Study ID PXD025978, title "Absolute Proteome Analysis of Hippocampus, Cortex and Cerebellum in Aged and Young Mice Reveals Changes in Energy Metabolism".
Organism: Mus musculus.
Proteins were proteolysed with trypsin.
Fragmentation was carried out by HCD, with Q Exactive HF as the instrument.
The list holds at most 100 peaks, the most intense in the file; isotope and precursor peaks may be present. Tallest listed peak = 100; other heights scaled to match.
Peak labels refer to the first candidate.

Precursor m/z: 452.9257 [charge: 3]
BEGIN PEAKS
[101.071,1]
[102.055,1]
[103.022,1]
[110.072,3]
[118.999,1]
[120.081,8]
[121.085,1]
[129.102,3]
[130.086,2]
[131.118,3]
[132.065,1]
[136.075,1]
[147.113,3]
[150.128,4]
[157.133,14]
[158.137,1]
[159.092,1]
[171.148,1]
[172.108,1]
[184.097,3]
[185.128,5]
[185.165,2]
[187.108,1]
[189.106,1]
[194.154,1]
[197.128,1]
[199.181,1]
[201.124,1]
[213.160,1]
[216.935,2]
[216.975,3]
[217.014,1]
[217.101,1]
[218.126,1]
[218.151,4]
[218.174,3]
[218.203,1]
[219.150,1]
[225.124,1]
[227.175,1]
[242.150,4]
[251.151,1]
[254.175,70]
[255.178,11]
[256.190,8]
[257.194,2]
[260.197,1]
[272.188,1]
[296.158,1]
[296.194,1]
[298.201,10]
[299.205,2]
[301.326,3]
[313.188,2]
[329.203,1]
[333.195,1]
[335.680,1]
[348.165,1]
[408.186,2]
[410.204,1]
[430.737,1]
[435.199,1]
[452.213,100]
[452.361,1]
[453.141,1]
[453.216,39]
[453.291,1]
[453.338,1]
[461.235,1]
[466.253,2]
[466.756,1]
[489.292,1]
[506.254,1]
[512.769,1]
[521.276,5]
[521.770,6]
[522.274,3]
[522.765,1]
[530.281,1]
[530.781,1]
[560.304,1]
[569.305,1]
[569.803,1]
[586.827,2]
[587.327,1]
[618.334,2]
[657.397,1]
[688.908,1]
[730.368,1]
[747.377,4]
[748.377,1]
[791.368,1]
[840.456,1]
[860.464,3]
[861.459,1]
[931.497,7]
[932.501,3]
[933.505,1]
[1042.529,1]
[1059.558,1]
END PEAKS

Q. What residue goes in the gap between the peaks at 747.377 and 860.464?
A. gap=113.087; residue=leucine or isoleucine (L/I); residue mass=113.084

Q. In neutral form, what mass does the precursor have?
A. Neutral mass: 1355.755 Da; formula: (m/z − 1.00728) × 3.

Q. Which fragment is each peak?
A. 147.11 y1 +K, 333.20 y2 +W, 489.29 y3 +R, 618.33 y4 +E, 747.38 y5 +E, 860.46 y6 +L, 430.74 y6^2, 931.50 y7 +A, 466.25 y7^2, 1059.56 y8 +Q, 530.28 y8^2, 586.83 y9^2 +L, 185.13 b2 +AL, 129.10 y1-H2O, 130.09 y1-NH3, 1042.53 y8-NH3, 521.28 y8-H2O^2, 521.77 y8-NH3^2, 157.13 a2, 313.19 internal LQA, 101.07 Imm-Q, 102.06 Imm-E, 159.09 Imm-W, 158.14 a2 13C, 466.76 y7^2 13C, 522.27 y8-NH3^2 13C, 530.78 y8^2 13C, 587.33 y9^2 13C, 748.38 y5 13C, 932.50 y7 13C, 933.51 y7 13C2

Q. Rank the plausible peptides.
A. ALLQALEERWK [0.99]

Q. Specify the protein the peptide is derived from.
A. Vacuolar protein sorting 13D (Vps13d, B1ART2), residues 112 to 122.